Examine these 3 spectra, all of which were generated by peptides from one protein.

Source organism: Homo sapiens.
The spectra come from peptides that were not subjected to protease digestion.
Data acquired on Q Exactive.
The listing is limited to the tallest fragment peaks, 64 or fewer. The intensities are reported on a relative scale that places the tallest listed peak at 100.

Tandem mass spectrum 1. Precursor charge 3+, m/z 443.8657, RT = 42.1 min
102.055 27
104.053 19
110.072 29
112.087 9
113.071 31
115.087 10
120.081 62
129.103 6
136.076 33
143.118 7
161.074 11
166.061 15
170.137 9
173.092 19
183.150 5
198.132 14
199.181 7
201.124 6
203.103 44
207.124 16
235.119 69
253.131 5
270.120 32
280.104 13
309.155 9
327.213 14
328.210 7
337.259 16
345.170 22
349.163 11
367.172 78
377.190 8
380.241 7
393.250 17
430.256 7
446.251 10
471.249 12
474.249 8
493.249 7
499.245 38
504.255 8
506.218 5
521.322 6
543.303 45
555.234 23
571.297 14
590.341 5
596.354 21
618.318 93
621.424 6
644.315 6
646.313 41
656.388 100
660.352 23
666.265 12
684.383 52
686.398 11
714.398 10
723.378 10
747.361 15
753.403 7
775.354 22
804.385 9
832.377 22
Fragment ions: 618.318 = a6 | 367.172 = y3 | 120.081 = imm(F) | 646.313 = b6 | 499.245 = b5 | 270.120 = y2 | 110.072 = imm(H) | 102.055 = imm(E) | 555.234 = y5 | 345.170 = b3 | 775.354 = b7 | 832.377 = b8 | 104.053 = imm(M) | 747.361 = a7 | 666.265 = y6-H2O | 471.249 = a5 | 349.163 = y3-H2O | 161.074 = a2 | 112.087 = imm(R-NH3) | 804.385 = a8
Leading candidate: GMRPGFEGMPHN - 99%

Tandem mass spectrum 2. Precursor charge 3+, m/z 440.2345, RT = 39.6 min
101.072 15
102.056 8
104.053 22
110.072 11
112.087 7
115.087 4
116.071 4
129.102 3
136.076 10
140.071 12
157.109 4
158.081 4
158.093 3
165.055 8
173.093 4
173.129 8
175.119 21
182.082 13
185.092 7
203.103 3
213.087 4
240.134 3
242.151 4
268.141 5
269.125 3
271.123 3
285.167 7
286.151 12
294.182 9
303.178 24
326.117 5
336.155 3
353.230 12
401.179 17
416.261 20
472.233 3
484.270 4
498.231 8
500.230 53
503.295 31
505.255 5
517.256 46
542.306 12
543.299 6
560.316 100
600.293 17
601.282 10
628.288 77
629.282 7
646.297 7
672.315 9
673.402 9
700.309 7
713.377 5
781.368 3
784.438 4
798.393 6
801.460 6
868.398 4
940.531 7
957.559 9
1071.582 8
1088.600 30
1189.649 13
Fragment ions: 560.316 = y5 | 628.288 = b5-H2O | 500.230 = b4-H2O | 517.256 = internal-TMRQ | 503.295 = y4 | 1088.600 = y9 | 303.178 = y2 | 104.053 = imm(M) | 175.119 = y1 | 416.261 = y3 | 101.072 = imm(Q) | 1189.649 = y10 | 542.306 = y5-H2O | 286.151 = y2-NH3 | 673.402 = y6 | 957.559 = y8 | 1071.582 = y9-NH3 | 102.056 = a1 | 940.531 = y8-NH3 | 112.087 = imm(R-NH3) | 646.297 = b5 | 285.167 = y2-H2O | 801.460 = y7 | 798.393 = b7-H2O | 157.109 = y1-H2O | 242.151 = internal-QL | 213.087 = b2-H2O | 784.438 = y7-NH3 | 203.103 = a2 | 158.093 = y1-NH3
Leading candidate: ETMRQLGSLQR - 99%

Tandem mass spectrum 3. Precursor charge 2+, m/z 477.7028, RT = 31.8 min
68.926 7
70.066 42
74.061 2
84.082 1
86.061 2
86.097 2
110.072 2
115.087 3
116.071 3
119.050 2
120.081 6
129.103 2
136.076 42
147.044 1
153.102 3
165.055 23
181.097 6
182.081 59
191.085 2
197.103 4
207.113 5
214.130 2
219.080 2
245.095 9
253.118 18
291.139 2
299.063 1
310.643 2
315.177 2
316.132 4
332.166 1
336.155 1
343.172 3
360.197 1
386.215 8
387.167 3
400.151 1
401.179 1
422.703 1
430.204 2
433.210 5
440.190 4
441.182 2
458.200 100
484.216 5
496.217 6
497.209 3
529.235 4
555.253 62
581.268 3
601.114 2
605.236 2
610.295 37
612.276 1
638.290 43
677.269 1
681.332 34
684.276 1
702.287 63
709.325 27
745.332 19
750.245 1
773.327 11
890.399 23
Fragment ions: 458.200 = b4 | 702.287 = b6 | 555.253 = b5 | 182.081 = y1 | 638.290 = b6-CH4SO | 136.076 = imm(Y) | 70.066 = imm(P) | 709.325 = b7-CH4SO | 745.332 = a7 | 253.118 = y2 | 773.327 = b7 | 245.095 = internal-PM[Oxidation] | 433.210 = y4-CH4SO | 440.190 = b4-H2O | 197.103 = b2-NH3 | 316.132 = internal-PM[Oxidation]A | 497.209 = y4 | 343.172 = b3 | 387.167 = b7^2+ | 430.204 = a4 | 191.085 = internal-M[Oxidation]A-CO | 214.130 = b2 | 315.177 = a3 | 219.080 = internal-M[Oxidation]A | 400.151 = y3 | 401.179 = internal-RED | 684.276 = b6-H2O | 336.155 = y3-CH4SO
Leading candidate: GREDPM[Oxidation]AY - 99%

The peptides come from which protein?
Ameloblastin (AMBN, Q9NP70).

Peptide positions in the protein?
ETMRQLGSLQR (45-55), GREDPMAY (268-275), GMRPGFEGMPHN (284-295).

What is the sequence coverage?
A total of 31 of 447 residues (7%).